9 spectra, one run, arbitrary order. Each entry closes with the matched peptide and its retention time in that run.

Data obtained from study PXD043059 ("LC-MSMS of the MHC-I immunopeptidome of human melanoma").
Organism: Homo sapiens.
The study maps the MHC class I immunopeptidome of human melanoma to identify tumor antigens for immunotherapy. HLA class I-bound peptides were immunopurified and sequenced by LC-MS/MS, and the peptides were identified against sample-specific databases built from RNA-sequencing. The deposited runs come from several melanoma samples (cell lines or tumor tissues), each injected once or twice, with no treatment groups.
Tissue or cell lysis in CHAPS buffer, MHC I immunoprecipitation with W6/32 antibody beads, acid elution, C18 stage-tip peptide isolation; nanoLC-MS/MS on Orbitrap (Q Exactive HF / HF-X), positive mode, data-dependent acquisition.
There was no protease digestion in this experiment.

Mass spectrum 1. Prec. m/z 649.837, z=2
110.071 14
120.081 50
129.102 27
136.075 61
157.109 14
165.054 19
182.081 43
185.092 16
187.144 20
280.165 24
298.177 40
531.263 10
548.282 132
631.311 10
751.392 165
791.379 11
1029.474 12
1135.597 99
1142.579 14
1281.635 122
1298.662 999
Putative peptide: RLYDWGLRGY (0.99)
Ion assignments: 182.081: y1, 751.392: y6, 1029.474: y8, 1142.579: y9, 548.282: b4, 791.379: b6, 531.263: b4-NH3, 1298.662: precursor, 136.075: imm Y
Retention time: 74.0 min

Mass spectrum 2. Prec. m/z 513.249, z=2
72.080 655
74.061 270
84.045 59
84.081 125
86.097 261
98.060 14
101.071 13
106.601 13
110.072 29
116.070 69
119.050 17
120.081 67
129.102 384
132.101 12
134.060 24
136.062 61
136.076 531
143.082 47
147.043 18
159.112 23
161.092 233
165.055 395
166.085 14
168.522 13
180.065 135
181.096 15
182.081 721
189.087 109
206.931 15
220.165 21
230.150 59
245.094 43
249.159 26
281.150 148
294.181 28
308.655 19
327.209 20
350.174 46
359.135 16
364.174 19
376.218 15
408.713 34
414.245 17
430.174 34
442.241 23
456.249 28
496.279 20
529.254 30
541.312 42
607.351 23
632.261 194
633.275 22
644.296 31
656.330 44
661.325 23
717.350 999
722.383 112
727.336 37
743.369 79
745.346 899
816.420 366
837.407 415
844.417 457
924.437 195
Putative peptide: TSDDRGIVY (0.99)
Ion assignments: 182.081: y1, 281.150: y2, 607.351: y5, 722.383: y6, 837.407: y7, 924.437: y8, 189.087: b2, 632.261: b6, 745.346: b7, 844.417: b8, 727.336: b7-H2O, 364.174: b7-H2O++, 74.061: a1, 161.092: a2, 717.350: a7, 816.420: a8, 442.241: int. DRGI, 72.080: imm V, 86.097: imm L/I, 136.076: imm Y
Retention time: 48.5 min

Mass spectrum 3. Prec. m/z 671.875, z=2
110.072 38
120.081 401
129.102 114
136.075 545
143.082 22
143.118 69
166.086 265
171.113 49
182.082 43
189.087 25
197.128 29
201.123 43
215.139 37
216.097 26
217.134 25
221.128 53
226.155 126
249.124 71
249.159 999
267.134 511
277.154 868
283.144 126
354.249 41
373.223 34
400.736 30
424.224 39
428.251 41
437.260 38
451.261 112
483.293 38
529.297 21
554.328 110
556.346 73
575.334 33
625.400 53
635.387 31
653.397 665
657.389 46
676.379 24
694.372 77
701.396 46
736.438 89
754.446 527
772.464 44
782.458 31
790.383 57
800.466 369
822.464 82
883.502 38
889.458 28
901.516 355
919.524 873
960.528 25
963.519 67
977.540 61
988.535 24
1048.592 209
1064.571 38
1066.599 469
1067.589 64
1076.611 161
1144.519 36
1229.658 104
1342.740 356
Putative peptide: IYFPKKEAVTF (0.99)
Ion assignments: 166.086: y1, 267.134: y2, 694.372: y6, 822.464: y7, 919.524: y8, 1066.599: y9, 1229.658: y10, 277.154: b2, 424.224: b3, 977.540: b8, 1076.611: b9, 249.124: y2-H2O, 901.516: y8-H2O, 451.261: y8-H2O++, 1048.592: y9-H2O, 960.528: b8-NH3, 249.159: a2, 1342.740: precursor, 143.118: int. AV-CO, 171.113: int. AV, 201.123: int. VT, 226.155: int. PK, 354.249: int. PKK, 373.223: int. FPK, 428.251: int. KEAV, 483.293: int. PKKE, 554.328: int. PKKEA, 653.397: int. PKKEAV, 120.081: imm F, 136.075: imm Y
Retention time: 70.9 min

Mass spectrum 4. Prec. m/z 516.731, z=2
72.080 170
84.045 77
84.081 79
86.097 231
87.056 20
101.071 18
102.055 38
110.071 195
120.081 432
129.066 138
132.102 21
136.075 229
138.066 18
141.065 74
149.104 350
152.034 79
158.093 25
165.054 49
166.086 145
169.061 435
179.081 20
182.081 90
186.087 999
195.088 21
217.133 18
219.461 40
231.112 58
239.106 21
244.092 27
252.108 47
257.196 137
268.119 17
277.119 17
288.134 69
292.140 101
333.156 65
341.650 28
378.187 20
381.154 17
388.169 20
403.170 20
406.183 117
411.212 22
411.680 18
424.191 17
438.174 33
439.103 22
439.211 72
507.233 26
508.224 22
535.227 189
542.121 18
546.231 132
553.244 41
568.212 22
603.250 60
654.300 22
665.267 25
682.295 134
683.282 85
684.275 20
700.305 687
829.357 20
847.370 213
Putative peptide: GQFPGHNEF (0.99)
Ion assignments: 166.086: y1, 546.231: y4, 603.250: y5, 700.305: y6, 847.370: y7, 424.191: y7++, 186.087: b2, 333.156: b3, 277.119: y2-H2O, 682.295: y6-H2O, 683.282: y6-NH3, 341.650: y6-H2O++, 829.357: y7-H2O, 169.061: b2-NH3, 158.093: a2, 195.088: int. GH, 244.092: int. NE, 252.108: int. HN, 292.140: int. PGH, 381.154: int. HNE, 406.183: int. PGHN, 438.174: int. GHNE, 439.211: int. FPGH, 535.227: int. PGHNE, 84.045: imm E-H2O, 87.056: imm N, 101.071: imm Q, 102.055: imm E, 110.071: imm H, 120.081: imm F
Retention time: 55.6 min

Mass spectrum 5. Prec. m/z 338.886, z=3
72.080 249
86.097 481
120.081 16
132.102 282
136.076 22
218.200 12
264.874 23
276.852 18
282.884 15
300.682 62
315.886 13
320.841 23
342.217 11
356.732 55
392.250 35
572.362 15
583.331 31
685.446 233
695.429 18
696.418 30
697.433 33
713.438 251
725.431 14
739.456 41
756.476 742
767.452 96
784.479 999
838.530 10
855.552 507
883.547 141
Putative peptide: RIRSSLAVL (0.98)
Ion assignments: 132.102: y1, 300.682: b5++, 713.438: b6, 784.479: b7, 883.547: b8, 583.331: b5-NH3, 695.429: b6-H2O, 696.418: b6-NH3, 767.452: b7-NH3, 685.446: a6, 855.552: a8, 72.080: imm V, 86.097: imm L/I
Retention time: 58.5 min

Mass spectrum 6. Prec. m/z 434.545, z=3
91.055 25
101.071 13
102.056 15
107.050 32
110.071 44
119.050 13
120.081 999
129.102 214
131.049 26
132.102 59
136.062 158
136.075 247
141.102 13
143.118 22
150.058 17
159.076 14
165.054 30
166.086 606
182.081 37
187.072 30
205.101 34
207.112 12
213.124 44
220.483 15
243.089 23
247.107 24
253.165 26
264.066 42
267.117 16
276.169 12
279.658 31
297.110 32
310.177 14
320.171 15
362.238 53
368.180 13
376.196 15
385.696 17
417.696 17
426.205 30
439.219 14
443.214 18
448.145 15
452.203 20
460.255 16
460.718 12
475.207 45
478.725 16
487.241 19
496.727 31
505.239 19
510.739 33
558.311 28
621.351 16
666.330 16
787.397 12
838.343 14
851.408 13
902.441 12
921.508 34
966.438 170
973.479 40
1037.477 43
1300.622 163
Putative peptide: KFKDM(ox)NADAVF (0.99)
Ion assignments: 166.086: y1, 276.169: b2, 666.330: b5, 851.408: b7, 426.205: b7++, 966.438: b8, 1037.477: b9, 417.696: b7-NH3++, 902.441: b8-CH4SO, 475.207: b8-NH3++, 973.479: b9-CH4SO, 159.076: int. AD-CO, 187.072: int. AD, 120.081: imm F
Retention time: 51.7 min

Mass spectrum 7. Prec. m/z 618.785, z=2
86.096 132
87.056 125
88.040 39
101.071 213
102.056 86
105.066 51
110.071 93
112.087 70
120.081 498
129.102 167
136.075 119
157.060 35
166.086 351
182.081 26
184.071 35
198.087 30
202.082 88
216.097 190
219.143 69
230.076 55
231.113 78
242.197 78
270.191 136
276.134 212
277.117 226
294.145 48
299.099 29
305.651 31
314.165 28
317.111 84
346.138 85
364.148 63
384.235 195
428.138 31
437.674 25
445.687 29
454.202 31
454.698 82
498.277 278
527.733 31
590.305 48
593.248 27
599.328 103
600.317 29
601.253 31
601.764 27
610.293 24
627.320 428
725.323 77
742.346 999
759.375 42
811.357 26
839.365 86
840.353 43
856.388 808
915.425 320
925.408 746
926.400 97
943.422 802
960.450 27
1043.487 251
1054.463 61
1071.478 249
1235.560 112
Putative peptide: RINNEDNSQF (0.99)
Ion assignments: 166.086: y1, 294.145: y2, 270.191: b2, 384.235: b3, 498.277: b4, 627.320: b5, 314.165: b5++, 742.346: b6, 856.388: b7, 943.422: b8, 1071.478: b9, 276.134: y2-H2O, 277.117: y2-NH3, 364.148: y3-NH3, 610.293: b5-NH3, 305.651: b5-NH3++, 725.323: b6-NH3, 839.365: b7-NH3, 925.408: b8-H2O, 926.400: b8-NH3, 527.733: b9-NH3++, 242.197: a2, 599.328: a5, 915.425: a8, 1043.487: a9, 184.071: int. NS-H2O, 198.087: int. SQ-H2O, 202.082: int. NS, 216.097: int. SQ, 230.076: int. DN, 299.099: int. DNS-H2O, 317.111: int. DNS, 86.096: imm L/I, 87.056: imm N, 88.040: imm D, 101.071: imm Q, 102.056: imm E, 112.087: imm R-NH3, 120.081: imm F
Retention time: 37.5 min

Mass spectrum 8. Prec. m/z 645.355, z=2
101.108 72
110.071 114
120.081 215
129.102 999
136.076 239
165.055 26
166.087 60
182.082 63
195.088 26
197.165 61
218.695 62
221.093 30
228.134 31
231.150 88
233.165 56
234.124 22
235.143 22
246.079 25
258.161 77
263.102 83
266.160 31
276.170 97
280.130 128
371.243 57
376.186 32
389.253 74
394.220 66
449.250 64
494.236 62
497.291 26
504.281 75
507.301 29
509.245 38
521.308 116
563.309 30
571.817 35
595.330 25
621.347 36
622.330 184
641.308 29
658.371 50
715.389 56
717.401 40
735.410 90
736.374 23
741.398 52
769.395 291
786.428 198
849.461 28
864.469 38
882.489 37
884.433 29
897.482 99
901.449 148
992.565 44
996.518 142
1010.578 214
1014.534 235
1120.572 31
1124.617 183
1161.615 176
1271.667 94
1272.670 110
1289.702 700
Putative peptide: KFLDAGHKLNF (0.99)
Ion assignments: 166.087: y1, 280.130: y2, 521.308: y4, 658.371: y5, 715.389: y6, 786.428: y7, 901.449: y8, 1014.534: y9, 1161.615: y10, 276.170: b2, 389.253: b3, 504.281: b4, 769.395: b7, 897.482: b8, 449.250: b8++, 1010.578: b9, 1124.617: b10, 263.102: y2-NH3, 376.186: y3-NH3, 884.433: y8-NH3, 996.518: y9-H2O, 258.161: b2-H2O, 371.243: b3-H2O, 992.565: b9-H2O, 101.108: a1, 741.398: a7, 1289.702: precursor, 195.088: int. GH, 228.134: int. LN, 266.160: int. HK, 394.220: int. AGHK, 110.071: imm H, 120.081: imm F
Retention time: 62.6 min

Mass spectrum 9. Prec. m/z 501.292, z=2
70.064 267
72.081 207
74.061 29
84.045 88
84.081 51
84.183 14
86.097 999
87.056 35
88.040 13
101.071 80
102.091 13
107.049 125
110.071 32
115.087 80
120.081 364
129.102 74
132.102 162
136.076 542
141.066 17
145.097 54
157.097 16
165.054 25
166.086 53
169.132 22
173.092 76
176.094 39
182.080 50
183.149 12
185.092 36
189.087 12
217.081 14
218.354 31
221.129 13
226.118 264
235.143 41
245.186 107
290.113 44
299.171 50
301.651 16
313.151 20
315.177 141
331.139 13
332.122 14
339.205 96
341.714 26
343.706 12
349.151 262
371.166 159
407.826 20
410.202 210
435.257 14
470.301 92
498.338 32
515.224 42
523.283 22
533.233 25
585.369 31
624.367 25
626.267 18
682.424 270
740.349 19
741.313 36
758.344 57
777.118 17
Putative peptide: TAFPSPRLL (0.98)
Ion assignments: 132.102: y1, 245.186: y2, 498.338: y4, 585.369: y5, 682.424: y6, 341.714: y6++, 173.092: b2, 74.061: a1, 145.097: a2, 157.097: int. PS-CO, 185.092: int. PS, 70.064: imm P, 86.097: imm L/I, 120.081: imm F
Retention time: 83.2 min